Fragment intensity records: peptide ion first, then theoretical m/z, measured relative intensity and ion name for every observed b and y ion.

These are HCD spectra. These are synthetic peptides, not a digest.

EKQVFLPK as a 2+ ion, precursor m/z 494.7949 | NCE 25
147.1128	80 "y1+"
244.1656	999 "y2+"
258.1448	75 "b2+"
357.2496	287 "y3+"
366.2262	27 "y6++"
386.2034	124 "b3+"
430.2737	358 "y7++"
485.2718	55 "b4+"
504.3181	380 "y4+"
603.3865	450 "y5+"
632.3402	44 "b5+"
731.4450	985 "y6+"
745.4243	164 "b6+"
842.4771	30 "b7+"
859.5400	11 "y7+"

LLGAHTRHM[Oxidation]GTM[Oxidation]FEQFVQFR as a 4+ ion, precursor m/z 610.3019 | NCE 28
175.1190	145 "y1+"
227.1754	91 "b2+"
275.1608	45 "y4++"
322.1874	236 "y2+"
348.6950	121 "y5++"
446.8850	196 "b12+++"
450.2459	825 "y3+"
538.9221	264 "b14+++"
549.3143	909 "y4+"
581.6082	121 "b15+++"
596.3062	159 "b11++"
630.6310	64 "b16+++"
669.8239	630 "b12++"
696.3828	999 "y5+"
743.3581	638 "b13++"
807.8794	685 "b14++"
824.4413	717 "y6+"
871.9087	560 "b15++"
945.4429	144 "b16++"
953.4839	82 "y7+"

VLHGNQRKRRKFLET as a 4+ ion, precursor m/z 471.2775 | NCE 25
120.0655	21 "y1+"
213.1598	57 "b2+"
350.2187	20 "b3+"
458.6165	2 "b11+++"
467.2725	55 "b8++"
511.6305	126 "y12+++"
545.3231	8 "b9++"
545.3340	8 "b13+++"
557.3168	999 "y13+++"
588.3481	56 "b14+++"
595.0115	294 "y14+++"
649.3416	3 "b6+"
766.9421	4 "y12++"

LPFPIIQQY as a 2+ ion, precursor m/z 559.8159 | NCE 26
182.0812	714 "y1+"
211.1441	90 "b2+"
310.1397	302 "y2+"
358.2125	163 "b3+"
438.1983	98 "y3+"
455.2653	150 "b4+"
551.2824	45 "y4+"
568.3494	739 "b5+"
681.4334	999 "b6+"
761.4192	93 "y6+"
809.4920	780 "b7+"
937.5505	585 "b8+"

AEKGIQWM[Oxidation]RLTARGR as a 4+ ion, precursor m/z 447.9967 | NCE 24
175.1190	5 "y1+"
201.0870	146 "b2+"
329.1819	9 "b3+"
386.2034	13 "b4+"
388.2136	9 "y9+++"
430.8998	46 "y10+++"
444.2361	116 "b11+++"
468.5945	56 "y11+++"
487.6016	957 "y12+++"
499.2875	8 "b5+"
530.2999	999 "y13+++"
573.3141	123 "y14+++"
645.8460	6 "y10++"
730.8988	9 "y12++"

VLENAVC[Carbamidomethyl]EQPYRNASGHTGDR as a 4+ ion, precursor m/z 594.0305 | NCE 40
175.1190	644 "y1+"
213.1598	281 "b2+"
347.1674	77 "y3+"
365.1674	57 "y7++"
448.2150	172 "y4+"
585.2739	87 "y5+"
616.2798	48 "y16+++"
642.2954	113 "y6+"
665.8160	682 "y12++"
729.3275	116 "y7+"
729.8453	270 "y13++"
730.3536	250 "b12++"
794.3666	262 "y14++"
800.3646	65 "y8+"
874.3819	999 "y15++"
914.4075	82 "y9+"
923.9161	276 "y16++"
959.4346	135 "y17++"